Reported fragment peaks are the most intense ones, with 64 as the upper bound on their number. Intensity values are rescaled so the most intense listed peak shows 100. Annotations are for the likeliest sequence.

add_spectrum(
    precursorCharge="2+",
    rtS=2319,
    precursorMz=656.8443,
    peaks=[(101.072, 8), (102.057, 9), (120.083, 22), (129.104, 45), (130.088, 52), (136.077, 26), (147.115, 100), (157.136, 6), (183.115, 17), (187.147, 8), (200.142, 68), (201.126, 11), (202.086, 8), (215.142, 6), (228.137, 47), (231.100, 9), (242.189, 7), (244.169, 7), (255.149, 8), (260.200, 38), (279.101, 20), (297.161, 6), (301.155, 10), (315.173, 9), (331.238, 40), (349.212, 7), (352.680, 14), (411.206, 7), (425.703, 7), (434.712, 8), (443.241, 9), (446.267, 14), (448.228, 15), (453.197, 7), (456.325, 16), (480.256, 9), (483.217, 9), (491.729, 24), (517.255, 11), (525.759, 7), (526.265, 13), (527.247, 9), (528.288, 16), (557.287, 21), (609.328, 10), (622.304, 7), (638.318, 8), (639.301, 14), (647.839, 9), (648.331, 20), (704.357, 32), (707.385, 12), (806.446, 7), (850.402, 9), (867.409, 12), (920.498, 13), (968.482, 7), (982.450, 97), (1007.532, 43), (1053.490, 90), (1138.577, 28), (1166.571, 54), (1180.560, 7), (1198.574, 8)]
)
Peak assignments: y1 = 147.115, y2 = 260.200, y3 = 331.238, y4 = 446.267, y5 = 609.328, b4 = 443.241, b5 = 557.287, b6 = 704.357, b6^2+ = 352.680, b8 = 982.450, b8^2+ = 491.729, b9 = 1053.490, b9^2+ = 527.247, b10 = 1166.571, y1-18 = 129.104, y1-17 = 130.088, y2-18 = 242.189, y9-18^2+ = 526.265, y10-18 = 1138.577, b7-17 = 850.402, b7-17^2+ = 425.703, b8-17^2+ = 483.217, p-18^2+ = 647.839, p-17^2+ = 648.331, int(YD) = 279.101, immonium Q = 101.072, immonium F = 120.083, immonium Y = 136.077
Candidate: RSAQNFYDAIK
Certainty: 0.99
Molecular formula: C58H89N17O18
Error: +12.9 ppm
Matched intensity: 64%

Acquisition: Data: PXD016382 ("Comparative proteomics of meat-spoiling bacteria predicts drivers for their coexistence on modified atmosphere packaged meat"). Sample conditions: material: bacterial cells; medium: meat simulation medium; time: exponential growth phase. Peptides were produced with trypsin as the protease. Recorded with HCD fragmentation (instrument: Q Exactive HF-X).